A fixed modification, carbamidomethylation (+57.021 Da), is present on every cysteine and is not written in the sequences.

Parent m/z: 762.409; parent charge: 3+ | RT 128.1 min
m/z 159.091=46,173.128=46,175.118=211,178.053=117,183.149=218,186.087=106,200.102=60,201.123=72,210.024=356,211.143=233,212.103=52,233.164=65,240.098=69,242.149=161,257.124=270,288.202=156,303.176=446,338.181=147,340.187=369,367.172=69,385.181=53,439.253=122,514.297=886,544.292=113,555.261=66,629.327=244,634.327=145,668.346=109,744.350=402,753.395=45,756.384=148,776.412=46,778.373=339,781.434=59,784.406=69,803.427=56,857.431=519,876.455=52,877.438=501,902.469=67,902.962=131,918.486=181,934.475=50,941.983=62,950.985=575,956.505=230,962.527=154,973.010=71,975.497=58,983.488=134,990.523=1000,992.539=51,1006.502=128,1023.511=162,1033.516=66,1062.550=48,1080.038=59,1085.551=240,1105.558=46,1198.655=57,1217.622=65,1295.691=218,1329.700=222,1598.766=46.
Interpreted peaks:
| m/z | ion |
|---|---|
| 175.118 | y1 |
| 183.149 | internal LP-CO |
| 211.143 | internal LP |
| 288.202 | y2 |
| 340.187 | internal PLE |
| 439.253 | internal PLEV |
| 514.297 | y4 |
| 544.292 | b9++ |
| 629.327 | y5 |
| 744.350 | y6 |
| 778.373 | b6 |
| 803.427 | y14-NH3++ |
| 857.431 | y7 |
| 877.438 | b7 |
| 956.505 | y8 |
| 962.527 | a8 |
| 990.523 | b8 |
| 1085.551 | y9 |
| 1295.691 | y11 |
| 1329.700 | b11 |
Leading candidate: TLREYDVLPLEVLDDPELR (0.99)
Formula: C102H165N25O34 | Calculated monoisotopic mass: 2284.1951 Da | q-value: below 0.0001 | From protein: AMB antimetabolite synthetase AmbE (ambE, Q9I1H3) | Position in protein: 2010-2028 | Species: Pseudomonas aeruginosa

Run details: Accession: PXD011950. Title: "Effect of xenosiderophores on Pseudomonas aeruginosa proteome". The sample was sourced from Pseudomonas aeruginosa PAO1. Conditions of this sample: strain: PAO1; material: cell lysate; medium: iron-starvation medium. Digested with trypsin. The measurements were made on Q Exactive.